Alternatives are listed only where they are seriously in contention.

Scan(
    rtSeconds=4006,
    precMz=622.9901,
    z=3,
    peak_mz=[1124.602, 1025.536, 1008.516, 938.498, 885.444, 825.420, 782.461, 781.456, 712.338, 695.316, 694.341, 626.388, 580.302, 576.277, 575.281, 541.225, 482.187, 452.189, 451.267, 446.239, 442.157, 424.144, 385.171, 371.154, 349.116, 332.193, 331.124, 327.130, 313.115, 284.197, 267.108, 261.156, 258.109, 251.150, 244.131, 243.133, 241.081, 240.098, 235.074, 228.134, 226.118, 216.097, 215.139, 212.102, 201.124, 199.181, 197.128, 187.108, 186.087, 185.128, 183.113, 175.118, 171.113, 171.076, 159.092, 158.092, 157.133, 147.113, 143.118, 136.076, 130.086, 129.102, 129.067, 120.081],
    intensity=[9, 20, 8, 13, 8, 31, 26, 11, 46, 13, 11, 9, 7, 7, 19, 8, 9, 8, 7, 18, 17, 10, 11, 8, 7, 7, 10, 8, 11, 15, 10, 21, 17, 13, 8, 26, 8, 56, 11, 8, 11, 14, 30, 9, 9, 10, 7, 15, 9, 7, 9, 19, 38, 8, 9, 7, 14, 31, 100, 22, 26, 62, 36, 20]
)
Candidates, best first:
  GLIEQSDVSILHENANK (0.99)
Modifications: none
Elemental formula: C79H131N23O29
Calculated mass: 1865.9483 Da
Precursor mass error: +0.1 ppm
Taxon: Proteus mirabilis
Residues whose order the peaks leave open: G1-L2, E4-D7
Assigned peaks: y1+ (147.113), y2+ (261.156), y3+ (332.193), y4+ (446.239), y5+ (575.281), y6+ (712.338), y7+ (825.420), y8+ (938.498), y9+ (1025.536), y10+ (1124.602), b2+ (171.113), b3+ (284.197), y1-H2O+ (129.102), y1-NH3+ (130.086), y2-NH3+ (244.131), y6-NH3+ (695.316), y9-NH3+ (1008.516), a2+ (143.118), int. QSD-H2O (313.115), int. QSD (331.124), int. SILH (451.267), int. HENA (452.189)

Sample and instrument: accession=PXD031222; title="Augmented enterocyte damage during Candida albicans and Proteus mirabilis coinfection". The study covers Candida albicans and Proteus mirabilis HI4320. Conditions of this sample: strain: HI4320; medium: KBM cell culture medium; treatment: none (unconditioned medium); time: 5 h. Proteolytic enzyme: trypsin. The data come from Q Exactive HF.